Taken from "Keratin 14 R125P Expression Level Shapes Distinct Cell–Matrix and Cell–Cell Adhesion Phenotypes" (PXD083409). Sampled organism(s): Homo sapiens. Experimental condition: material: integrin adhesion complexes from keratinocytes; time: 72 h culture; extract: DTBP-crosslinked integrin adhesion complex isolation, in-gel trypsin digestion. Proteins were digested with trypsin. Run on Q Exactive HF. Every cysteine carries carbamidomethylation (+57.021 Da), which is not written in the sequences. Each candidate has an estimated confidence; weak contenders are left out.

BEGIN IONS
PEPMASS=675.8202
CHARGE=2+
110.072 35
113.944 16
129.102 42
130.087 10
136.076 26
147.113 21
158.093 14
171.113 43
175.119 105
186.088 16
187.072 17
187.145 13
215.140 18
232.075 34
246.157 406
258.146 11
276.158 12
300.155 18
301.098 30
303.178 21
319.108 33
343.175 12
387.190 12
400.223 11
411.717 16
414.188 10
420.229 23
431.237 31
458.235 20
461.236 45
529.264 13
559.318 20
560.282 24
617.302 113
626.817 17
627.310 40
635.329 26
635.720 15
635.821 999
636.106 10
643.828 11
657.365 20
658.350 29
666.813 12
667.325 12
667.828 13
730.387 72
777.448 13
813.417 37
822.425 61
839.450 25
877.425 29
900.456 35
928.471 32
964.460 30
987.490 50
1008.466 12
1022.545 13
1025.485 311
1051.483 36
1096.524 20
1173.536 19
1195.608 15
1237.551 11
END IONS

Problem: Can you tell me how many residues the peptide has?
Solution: It contains 13 residues.

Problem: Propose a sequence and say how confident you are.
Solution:
1. LGQ(deam)SSM(ox)LGEQGAR (prob. 0.99)

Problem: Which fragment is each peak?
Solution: y1-NH3 at 158.09, b2 at 171.11, y1 at 175.12, y2 at 246.16, b3 at 300.16, y3 at 303.18, b4 at 387.19, y4 at 431.24, y5 at 560.28, y6 at 617.30, p-H2O 2+ at 666.81, y7 at 730.39, y8 at 877.43, y9-CH4SO at 900.46, y9 at 964.46, y10-CH4SO at 987.49, y10 at 1051.48, y12 at 1237.55

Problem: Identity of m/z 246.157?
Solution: The peak at m/z 246.157 comes from y2, that is, the last 2 residues (AR), charge 1+.

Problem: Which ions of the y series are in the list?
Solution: y1, y2, y3, y4, y5, y6, y7, y8, y9, y10 and y12.